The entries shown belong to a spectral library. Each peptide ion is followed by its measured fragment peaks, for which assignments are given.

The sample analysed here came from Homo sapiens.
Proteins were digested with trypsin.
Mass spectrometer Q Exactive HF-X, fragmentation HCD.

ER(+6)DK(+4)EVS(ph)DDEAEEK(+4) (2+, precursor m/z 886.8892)
244.160 1
262.170 4 y2-H2O
280.181 6 y2
292.172 1 b2
312.178 2
391.212 2 y3-H2O
407.199 3 b3
409.224 2 y3
480.260 4 y4
507.801 1
524.255 1
539.322 2 b4
591.291 1 y5-H2O
609.305 5 y5
624.791 1
633.794 1 b11-H3PO4²⁺
650.354 1 b5-H2O
668.360 3 b5
689.312 1
698.322 2 b12-H3PO4²⁺
698.815 1
724.332 4 y6
753.833 2
762.841 4 b13-H3PO4²⁺
767.430 2 b6
771.392 1
771.844 1
772.341 1
773.382 3 y13-H3PO4²⁺
787.381 1
789.404 8
819.896 3
828.900 26
836.455 2 b7-H3PO4
837.418 1
837.905 100 parent-H3PO4²⁺
846.911 1
854.412 1
869.372 1
877.890 5 parent-H2O²⁺
908.379 1 y8-H3PO4
933.473 1
951.479 3 b8-H3PO4
1007.449 2 y9-H3PO4
1048.497 1
1066.503 5 b9-H3PO4
1136.488 1 y10-H3PO4
1195.547 3 b10-H3PO4
1266.592 2 b11-H3PO4
1268.609 2 y11-H3PO4
1377.609 2
1395.628 7 b12-H3PO4
1506.657 1
1524.679 3 b13-H3PO4
1542.678 1
ID confidence: good